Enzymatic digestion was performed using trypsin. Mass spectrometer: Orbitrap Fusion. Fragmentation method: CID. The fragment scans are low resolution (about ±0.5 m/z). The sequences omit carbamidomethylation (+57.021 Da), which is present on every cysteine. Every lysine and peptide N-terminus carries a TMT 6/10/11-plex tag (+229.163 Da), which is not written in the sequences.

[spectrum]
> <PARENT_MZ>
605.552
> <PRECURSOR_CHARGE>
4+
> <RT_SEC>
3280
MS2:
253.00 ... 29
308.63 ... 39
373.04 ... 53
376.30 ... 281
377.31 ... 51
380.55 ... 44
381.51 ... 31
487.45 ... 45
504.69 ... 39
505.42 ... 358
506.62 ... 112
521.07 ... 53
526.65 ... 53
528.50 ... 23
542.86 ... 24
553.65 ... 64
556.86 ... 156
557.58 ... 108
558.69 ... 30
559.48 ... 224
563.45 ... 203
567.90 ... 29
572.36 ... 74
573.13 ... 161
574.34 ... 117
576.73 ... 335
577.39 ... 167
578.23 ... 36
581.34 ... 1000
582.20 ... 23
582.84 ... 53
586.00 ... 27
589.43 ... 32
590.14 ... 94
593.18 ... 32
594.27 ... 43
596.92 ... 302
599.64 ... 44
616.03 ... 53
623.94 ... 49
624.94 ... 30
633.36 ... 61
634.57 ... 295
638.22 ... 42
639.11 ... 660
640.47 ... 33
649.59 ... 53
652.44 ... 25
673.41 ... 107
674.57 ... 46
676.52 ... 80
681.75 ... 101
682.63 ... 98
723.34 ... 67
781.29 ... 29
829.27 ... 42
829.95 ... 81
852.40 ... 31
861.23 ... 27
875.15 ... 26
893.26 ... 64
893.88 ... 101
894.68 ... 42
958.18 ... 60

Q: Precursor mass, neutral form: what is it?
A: The value is 2418.179 Da, the product of (m/z − 1.00728) and 4.

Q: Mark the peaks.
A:
376.30 y1 +K
505.42 y2 +E
634.57 y3 +E
673.41 b4
559.48 b6++ +SK
623.94 b7++ +E
893.88 b11++
681.75 b8++ or y13-H2O+++
581.34 prec-H3PO4++++
377.31 y1 isotope
506.62 y2 isotope
674.57 b4 isotope

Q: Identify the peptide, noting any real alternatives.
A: ETNVSKEDT(+79.97)DQEEK
Confidence in the match: probable
Alternative assignments: none

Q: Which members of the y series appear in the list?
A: y1, y2 and y3.